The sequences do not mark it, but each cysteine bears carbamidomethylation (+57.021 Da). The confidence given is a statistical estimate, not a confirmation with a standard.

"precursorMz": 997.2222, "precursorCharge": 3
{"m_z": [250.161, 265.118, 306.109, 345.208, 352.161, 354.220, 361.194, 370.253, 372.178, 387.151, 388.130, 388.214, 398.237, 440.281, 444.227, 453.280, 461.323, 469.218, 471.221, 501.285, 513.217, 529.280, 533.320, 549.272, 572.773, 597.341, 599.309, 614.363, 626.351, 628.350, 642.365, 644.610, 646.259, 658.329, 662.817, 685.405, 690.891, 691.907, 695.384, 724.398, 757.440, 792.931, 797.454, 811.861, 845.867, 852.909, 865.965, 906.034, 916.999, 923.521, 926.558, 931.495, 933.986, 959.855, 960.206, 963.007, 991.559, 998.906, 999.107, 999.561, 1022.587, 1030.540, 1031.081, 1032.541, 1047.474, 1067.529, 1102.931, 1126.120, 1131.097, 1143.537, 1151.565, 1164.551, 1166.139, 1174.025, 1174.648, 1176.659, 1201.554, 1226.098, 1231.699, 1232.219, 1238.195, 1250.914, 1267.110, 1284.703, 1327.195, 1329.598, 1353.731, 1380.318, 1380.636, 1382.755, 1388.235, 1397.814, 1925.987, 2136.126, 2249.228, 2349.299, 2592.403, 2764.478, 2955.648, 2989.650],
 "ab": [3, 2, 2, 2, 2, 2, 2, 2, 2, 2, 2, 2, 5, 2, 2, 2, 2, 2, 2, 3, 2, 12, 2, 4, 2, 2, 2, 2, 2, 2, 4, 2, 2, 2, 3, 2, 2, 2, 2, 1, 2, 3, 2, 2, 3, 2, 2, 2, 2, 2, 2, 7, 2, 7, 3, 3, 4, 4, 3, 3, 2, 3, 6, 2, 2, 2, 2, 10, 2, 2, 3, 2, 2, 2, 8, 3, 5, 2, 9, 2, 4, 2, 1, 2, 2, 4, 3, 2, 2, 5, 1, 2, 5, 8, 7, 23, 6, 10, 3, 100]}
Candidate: LLGNMIVIVLGHHLGKDFTPAAQAAFQK
Confidence: probable, 90%
Modifications: none
Molecular formula: C138H221N37O35S
Monoisotopic mass: 2988.6372 Da
Precursor error: +2.5 ppm
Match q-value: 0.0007
Order not shown by the fragments: L1-G3, V9-G11, L14-D17, P20-A25, F26-K28
Ion assignments:
  398.237 b4
  501.285 a5
  529.280 b5
  642.365 b6
  690.891 b13-NH3 2+
  724.398 b7-NH3
  906.034 b17 2+
  931.495 y9
  933.986 y17 2+
  991.559 p-NH3 3+
  1032.541 y10
  1166.139 y22-NH3 2+
  1174.648 y22 2+
  1284.703 b25 2+
  1353.731 y25 2+
  1397.814 b13
  2136.126 y20
  2249.228 y21
  2592.403 y24
  2989.650 p

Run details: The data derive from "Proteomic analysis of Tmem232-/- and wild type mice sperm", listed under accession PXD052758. The sample comes from Mus musculus. Recorded for this sample: material: sperm from caudal epididymis; time: 8 weeks old; multiplexed genotypes: Tmem232 knockout and wild type. The proteins underwent trypsin digestion. Spectrometer: timsTOF Pro. Charge deconvolution was applied to those fragments whose charge was readable.